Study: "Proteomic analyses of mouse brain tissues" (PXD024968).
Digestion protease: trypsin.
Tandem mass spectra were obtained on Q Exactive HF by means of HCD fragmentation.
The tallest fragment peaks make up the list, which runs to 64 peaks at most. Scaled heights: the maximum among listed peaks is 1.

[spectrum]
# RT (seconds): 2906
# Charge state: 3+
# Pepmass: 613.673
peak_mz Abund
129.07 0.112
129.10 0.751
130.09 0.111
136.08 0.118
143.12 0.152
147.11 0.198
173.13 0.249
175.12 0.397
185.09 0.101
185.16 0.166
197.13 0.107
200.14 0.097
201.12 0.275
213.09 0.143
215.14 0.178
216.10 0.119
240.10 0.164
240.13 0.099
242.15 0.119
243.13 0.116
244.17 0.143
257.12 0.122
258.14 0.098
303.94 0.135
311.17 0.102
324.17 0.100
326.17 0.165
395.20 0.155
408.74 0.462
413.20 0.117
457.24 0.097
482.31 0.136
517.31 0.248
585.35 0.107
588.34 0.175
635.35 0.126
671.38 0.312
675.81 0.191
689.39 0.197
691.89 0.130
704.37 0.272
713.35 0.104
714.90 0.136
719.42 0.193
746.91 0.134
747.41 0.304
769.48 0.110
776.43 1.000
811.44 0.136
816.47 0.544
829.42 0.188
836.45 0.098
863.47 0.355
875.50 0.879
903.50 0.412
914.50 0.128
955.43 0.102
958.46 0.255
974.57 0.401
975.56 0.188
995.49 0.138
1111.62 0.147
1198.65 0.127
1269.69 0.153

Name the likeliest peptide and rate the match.
LSQQIASHVVSTATQLR
Confidence: 99%
Lower-ranked matches: -

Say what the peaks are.
173.13,a2
175.12,y1
201.12,b2
216.10,internal-SQ
242.15,internal-QI
257.12,internal-QQ
311.17,b3-H2O
324.17,internal-SHV
457.24,b4
517.31,y4
588.34,y5
635.35,y12²⁺
671.38,y6-H2O
689.39,y6
691.89,y13²⁺
746.91,y14-H2O²⁺
747.41,y14-NH3²⁺
776.43,y7
811.44,y15-NH3²⁺
863.47,y16²⁺
875.50,y8
974.57,y9
1111.62,y10
1198.65,y11
1269.69,y12

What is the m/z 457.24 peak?
Peak m/z 457.24 -> b4: the first 4 residues (LSQQ), charge 1+.

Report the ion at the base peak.
The signal at m/z 776.43 is annotated y7: the last 7 residues (STATQLR), charge 1+.

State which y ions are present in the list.
y1, y4, y5, y6, y7, y8, y9, y10, y11, y12, y13 and y16.